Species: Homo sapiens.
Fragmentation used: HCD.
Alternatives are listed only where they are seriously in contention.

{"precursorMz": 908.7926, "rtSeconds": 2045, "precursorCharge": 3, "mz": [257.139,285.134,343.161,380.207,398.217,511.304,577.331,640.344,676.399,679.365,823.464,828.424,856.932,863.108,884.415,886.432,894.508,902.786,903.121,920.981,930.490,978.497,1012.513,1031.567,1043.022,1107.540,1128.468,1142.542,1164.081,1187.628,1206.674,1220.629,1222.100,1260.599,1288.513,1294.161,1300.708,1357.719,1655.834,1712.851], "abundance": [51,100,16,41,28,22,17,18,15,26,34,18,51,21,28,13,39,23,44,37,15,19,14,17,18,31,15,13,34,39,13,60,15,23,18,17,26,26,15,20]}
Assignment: HFLLEEDKPEEPTAHAFVSTLTRG (strong, 90%)
Mods: none; Monoisotopic mass: 2723.3555 Da; Error: +0.2 ppm; Precursor neutral mass: 2723.356 Da
Ions assigned: 1357.719 is y13, 679.365 is y13 2+, 1712.851 is y16, 856.932 is y16 2+, 920.981 is y17 2+, 978.497 is y18 2+, 1043.022 is y19 2+, 1107.540 is y20 2+, 1164.081 is y21 2+, 1220.629 is y22 2+, 1294.161 is y23 2+, 863.108 is y23 3+, 285.134 is b2, 398.217 is b3, 511.304 is b4, 640.344 is b5, 884.415 is b7, 1012.513 is b8, 380.207 is b3-H2O, 257.139 is a2, 902.786 is parent-H2O 3+, 903.121 is parent-NH3 3+